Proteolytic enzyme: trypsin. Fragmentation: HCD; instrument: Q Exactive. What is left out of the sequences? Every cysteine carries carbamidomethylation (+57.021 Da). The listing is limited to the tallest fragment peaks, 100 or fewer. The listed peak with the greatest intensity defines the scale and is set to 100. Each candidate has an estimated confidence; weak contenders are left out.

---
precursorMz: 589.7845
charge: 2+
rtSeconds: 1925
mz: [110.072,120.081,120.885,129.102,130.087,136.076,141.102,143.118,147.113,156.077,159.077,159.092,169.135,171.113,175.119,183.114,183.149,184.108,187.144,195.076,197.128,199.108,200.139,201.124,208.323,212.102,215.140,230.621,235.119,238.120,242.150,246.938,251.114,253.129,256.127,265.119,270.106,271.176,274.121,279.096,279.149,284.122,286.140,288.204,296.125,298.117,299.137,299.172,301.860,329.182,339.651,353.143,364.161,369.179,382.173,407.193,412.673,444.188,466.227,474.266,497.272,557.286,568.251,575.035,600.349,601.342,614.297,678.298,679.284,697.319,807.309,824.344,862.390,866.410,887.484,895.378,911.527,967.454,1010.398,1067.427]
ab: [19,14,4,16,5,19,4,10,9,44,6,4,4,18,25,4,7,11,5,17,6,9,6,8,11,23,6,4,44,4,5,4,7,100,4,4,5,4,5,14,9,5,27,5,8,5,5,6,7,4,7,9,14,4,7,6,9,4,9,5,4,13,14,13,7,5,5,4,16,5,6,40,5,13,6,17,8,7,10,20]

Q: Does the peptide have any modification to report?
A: Negative.

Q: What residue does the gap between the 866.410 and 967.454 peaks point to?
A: Difference 101.044, in line with threonine (T) (residue mass 101.048).

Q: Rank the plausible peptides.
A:
- NPTGLQWEPH	99%

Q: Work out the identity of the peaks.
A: 156.077 (y1 +H) | 253.129 (y2 +P) | 382.173 (y3 +E) | 568.251 (y4 +W) | 866.410 (y7 +GLQ) | 967.454 (y8 +T) | 212.102 (b2 +NP) | 235.119 (y2-H2O) | 364.161 (y3-H2O) | 678.298 (y5-H2O) | 679.284 (y5-NH3) | 339.651 (y5-H2O²⁺) | 195.076 (b2-NH3) | 296.125 (b3-NH3) | 353.143 (b4-NH3) | 466.227 (b5-NH3) | 184.108 (a2) | 238.120 (internal PTG-H2O) | 256.127 (internal PTG) | 299.172 (internal GLQ) | 444.188 (internal QWE) | 497.272 (internal PTGLQ) | 110.072 (H immonium) | 159.092 (W immonium)

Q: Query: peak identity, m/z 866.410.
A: It is y7 at m/z 866.410: the last 7 residues (GLQWEPH), charge 1+.

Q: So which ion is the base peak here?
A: The peak at m/z 253.129 is assigned to y2, which represents the last 2 residues (PH), charge 1+.